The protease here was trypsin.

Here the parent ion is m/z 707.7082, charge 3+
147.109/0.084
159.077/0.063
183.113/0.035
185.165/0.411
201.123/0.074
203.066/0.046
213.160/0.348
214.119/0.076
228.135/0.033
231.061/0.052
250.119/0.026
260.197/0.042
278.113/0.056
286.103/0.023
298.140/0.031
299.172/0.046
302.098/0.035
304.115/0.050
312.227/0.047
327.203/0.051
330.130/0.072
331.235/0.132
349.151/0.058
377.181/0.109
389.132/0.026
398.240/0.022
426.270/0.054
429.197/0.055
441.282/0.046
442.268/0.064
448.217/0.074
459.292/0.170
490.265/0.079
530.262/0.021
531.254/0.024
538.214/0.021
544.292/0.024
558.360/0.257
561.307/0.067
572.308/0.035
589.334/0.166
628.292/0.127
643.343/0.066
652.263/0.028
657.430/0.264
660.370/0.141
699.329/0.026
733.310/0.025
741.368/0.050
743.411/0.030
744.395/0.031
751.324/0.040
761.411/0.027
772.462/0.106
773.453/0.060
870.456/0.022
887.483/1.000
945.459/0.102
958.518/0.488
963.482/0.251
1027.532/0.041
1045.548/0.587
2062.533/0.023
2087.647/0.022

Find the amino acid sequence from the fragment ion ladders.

The precursor at m/z 707.7082, charge 3+, has a neutral mass of 2120.103 Da.

y ladder from the C-terminus, baseline water + proton = 19.018:
y2 260.197: +241.179 = tentatively K + L/I, order unknown
y3 331.235: +71.038 = A
y4 459.292: +128.057 = Q
y5 558.360: +99.068 = V
y6 657.430: +99.070 = V
y7 772.462: +115.032 = D
y8 887.483: +115.021 = maybe D
y9 958.518: +71.035 = A
y10 1045.548: +87.030 = S
Subtract the last y ion from the whole peptide (MH+): 1075.56 = an unassigned stretch

b series, read from the N-terminus, starting from a proton (1.007):
b2 213.160: +212.153 = tentatively L/I + V, order unknown
b3 312.227: +99.067 = V
b4 426.270: +114.043 = N
b5 589.334: +163.064 = Y
b6 660.370: +71.036 = A
b7 761.411: +101.041 = T
b9 963.482: +202.071 = tentatively A + M, or D + S, order unknown

The complement of y 1045.548 lies 113.09 from b 963.482: L/I

So far the sequence reads [212.153 Da]VNYAT[202.071 Da]LSA[115.021 Da]DVVQA[241.179 Da], with masses in place of the unread parts. Read L as L or I.

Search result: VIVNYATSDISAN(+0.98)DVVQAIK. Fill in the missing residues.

212.153: VI, 212.152 by calculation
202.071: SD, 202.059 by calculation
115.021: N(+0.98), 115.027 by calculation
241.179: IK, 241.179 by calculation
Peptide mass: 2120.100 Da (calculated).

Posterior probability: 0.95
Marked peaks: y2 +IK at 260.197; y3 +A at 331.235; y4 +Q at 459.292; y5 +V at 558.360; y6 +V at 657.430; y7 +D at 772.462; y8 +N(+0.98) at 887.483; y9 +A at 958.518; y10 +S at 1045.548; b2 +VI at 213.160; b3 +V at 312.227; b4 +N at 426.270; b5 +Y at 589.334; b6 +A at 660.370; b7 +T at 761.411; b9 +SD at 963.482; y4-H2O at 441.282; y4-NH3 at 442.268; y8-NH3 at 870.456; y10-H2O at 1027.532; b5-NH3 at 572.308; b6-NH3 at 643.343; b7-H2O at 743.411; b7-NH3 at 744.395; b9-H2O at 945.459; a2 at 185.165; internal SA at 159.077; internal IS-H2O at 183.113; internal IS at 201.123; internal SD at 203.066; internal VN at 214.119; internal VQ at 228.135; internal N(+0.98)D at 231.061; internal NY-CO at 250.119; internal NY at 278.113; internal TSD-H2O at 286.103; internal VQA at 299.172; internal AN(+0.98)D at 302.098; internal TSD at 304.115; internal IVN at 327.203; internal N(+0.98)DV at 330.130; internal NYA at 349.151; internal VNY at 377.181; internal SAN(+0.98)D at 389.132; internal VVQA at 398.240; internal N(+0.98)DVV at 429.197; internal VNYA at 448.217; internal IVNY at 490.265